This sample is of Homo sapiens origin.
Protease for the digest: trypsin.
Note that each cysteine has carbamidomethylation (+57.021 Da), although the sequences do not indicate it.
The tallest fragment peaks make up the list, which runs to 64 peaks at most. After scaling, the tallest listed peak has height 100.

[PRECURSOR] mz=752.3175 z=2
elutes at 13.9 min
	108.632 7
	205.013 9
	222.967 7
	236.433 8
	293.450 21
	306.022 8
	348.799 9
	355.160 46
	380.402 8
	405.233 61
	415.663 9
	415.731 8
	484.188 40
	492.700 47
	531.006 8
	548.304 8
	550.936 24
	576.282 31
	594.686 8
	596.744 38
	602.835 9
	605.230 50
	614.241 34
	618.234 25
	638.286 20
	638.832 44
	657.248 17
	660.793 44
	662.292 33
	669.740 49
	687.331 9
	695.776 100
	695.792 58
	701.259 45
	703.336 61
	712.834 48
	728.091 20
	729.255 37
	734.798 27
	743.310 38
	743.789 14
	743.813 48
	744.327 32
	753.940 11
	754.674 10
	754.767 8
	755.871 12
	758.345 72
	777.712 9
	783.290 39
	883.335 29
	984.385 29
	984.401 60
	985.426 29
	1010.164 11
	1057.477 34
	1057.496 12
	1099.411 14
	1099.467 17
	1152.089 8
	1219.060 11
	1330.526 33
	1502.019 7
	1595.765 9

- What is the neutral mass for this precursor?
  1502.620 Da, i.e. (m/z − 1.00728) × 2.

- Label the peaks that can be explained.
  y4 at 618.234, y6 at 883.335, y7 at 984.401, y7++ at 492.700, y8 at 1099.411, y9++ at 614.241, y10++ at 695.776, b6 at 758.345, y5-NH3 at 729.255, y7-NH3++ at 484.188, y9-H2O++ at 605.230, precursor-H3PO4++ at 703.336, precursor-H2O++ at 743.310, precursor-NH3++ at 743.813

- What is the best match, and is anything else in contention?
  LYQDTHQEY(ph)AR (very strong)

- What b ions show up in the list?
  b6.

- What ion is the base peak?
  m/z 695.776 represents y10++, namely the last 10 residues (YQDTHQEYAR), charge 2+.

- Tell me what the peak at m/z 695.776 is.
  The peak at m/z 695.776 is y10++: the last 10 residues (YQDTHQEYAR), charge 2+.

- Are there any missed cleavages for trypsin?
  None were missed.